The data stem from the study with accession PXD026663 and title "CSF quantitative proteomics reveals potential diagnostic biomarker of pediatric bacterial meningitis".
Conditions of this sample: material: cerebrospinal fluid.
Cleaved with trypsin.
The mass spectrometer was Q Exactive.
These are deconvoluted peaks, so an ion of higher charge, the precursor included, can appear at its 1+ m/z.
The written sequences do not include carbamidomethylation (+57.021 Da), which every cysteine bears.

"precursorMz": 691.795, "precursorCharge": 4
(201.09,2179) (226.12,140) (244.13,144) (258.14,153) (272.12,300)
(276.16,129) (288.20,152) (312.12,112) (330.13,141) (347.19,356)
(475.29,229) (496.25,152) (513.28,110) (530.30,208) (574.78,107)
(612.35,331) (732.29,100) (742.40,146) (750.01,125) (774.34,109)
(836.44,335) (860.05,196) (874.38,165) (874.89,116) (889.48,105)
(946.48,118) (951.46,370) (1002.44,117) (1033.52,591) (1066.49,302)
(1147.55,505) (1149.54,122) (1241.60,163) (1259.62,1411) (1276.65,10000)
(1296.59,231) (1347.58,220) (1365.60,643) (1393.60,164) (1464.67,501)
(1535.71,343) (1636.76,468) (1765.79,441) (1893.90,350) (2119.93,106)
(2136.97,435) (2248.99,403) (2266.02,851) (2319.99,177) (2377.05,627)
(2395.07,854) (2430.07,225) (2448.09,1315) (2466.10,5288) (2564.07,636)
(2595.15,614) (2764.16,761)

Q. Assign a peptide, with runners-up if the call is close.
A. AEAEENEKETAVS[Phospho]TEDDSHHKAEK (95%)

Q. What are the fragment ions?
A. 2466.10 = y22-H3PO4, 201.09 = b2, 2395.07 = y21-H3PO4, 2266.02 = y20-H3PO4, 2764.16 = p, 1365.60 = y12-H3PO4, 2564.07 = y22, 2595.15 = y23-H3PO4, 1464.67 = y13-H3PO4, 1636.76 = y15-H3PO4, 1765.79 = y16-H3PO4, 2136.97 = y19-H3PO4, 951.46 = y8, 347.19 = y3, 1893.90 = y17-H3PO4, 1535.71 = y14-H3PO4, 836.44 = y7, 612.35 = y5, 1066.49 = y9, 272.12 = b3, 1296.59 = y11, 475.29 = y4, 2319.99 = b21-H3PO4, 258.14 = y2-H2O, 244.13 = a3, 330.13 = internal EAE, 276.16 = y2, 312.12 = internal EAE-H2O, 732.29 = y12^2